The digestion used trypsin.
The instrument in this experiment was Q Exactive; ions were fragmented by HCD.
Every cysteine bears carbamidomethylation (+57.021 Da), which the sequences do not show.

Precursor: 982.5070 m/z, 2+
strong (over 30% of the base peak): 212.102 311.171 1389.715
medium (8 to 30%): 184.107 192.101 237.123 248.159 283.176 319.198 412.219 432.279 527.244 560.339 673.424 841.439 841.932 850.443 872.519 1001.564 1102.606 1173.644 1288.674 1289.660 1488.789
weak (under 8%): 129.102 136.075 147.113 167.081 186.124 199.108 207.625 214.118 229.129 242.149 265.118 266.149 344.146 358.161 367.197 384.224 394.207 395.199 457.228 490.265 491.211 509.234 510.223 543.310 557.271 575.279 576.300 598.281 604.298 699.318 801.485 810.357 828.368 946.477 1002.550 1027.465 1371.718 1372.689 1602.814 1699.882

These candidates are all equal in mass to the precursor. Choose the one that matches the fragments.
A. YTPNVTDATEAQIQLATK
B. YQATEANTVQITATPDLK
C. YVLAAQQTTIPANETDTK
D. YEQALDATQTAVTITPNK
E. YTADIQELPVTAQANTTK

A: YTPNVTDATEAQIQLATK. The number of matched b and y ions is 19 for A, 2 for B, 3 for C, 2 for D and 5 for E.

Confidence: secure
Assignments: 212.10 -> internal PN, 311.17 -> internal PNV, 1389.72 -> y13, 1102.61 -> y10, 1288.67 -> y12, 1173.64 -> y11, 872.52 -> y8, 560.34 -> y5, 850.44 -> y16^2+, 527.24 -> internal PNVTD, 412.22 -> internal TPNV, 319.20 -> y3, 248.16 -> y2, 1001.56 -> y9, 673.42 -> y6, 432.28 -> y4, 1488.79 -> y14, 237.12 -> a2, 841.93 -> y16-17^2+, 184.11 -> internal PN-28, 841.44 -> y16-18^2+, 801.49 -> y7, 598.28 -> internal PNVTDA, 136.08 -> imm(Y), 265.12 -> b2, 147.11 -> y1, 186.12 -> internal NV-28, 543.31 -> y5-17, 557.27 -> b5-18, 129.10 -> y1-18, 1371.72 -> y13-18, 575.28 -> b5, 1372.69 -> y13-17, 242.15 -> internal QI, 214.12 -> internal NV, 1699.88 -> y16, 1602.81 -> y15, 199.11 -> internal TP